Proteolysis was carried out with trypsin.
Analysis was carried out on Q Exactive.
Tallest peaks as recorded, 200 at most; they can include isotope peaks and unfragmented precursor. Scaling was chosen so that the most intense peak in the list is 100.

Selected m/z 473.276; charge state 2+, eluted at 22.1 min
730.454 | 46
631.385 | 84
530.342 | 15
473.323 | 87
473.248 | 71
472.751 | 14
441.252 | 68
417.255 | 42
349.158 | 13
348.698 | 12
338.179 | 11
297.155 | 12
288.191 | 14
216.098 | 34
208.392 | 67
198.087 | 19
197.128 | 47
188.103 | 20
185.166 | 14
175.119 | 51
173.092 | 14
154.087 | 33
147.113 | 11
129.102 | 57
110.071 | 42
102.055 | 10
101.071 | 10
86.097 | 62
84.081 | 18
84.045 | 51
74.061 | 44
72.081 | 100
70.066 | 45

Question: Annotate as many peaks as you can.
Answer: 175.12 y1, 417.26 y4, 530.34 y5, 631.39 y6, 730.45 y7, 216.10 b2, 198.09 b2-H2O, 297.16 b3-H2O, 188.10 a2, 72.08 V immonium, 74.06 T immonium, 84.08 K-NH3 immonium, 86.10 L/I immonium

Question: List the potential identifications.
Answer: NTVTIGGKR
Probability: 0.99

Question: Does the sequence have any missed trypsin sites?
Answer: Missed sites: 1, after K8.

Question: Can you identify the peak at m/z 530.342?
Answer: You are looking at y5 at m/z 530.342, which corresponds to the last 5 residues (IGGKR), charge 1+.

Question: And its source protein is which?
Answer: Carbon-monoxide dehydrogenase large subunit (RAM_26720, A0A9R0P026), residues 275 to 283.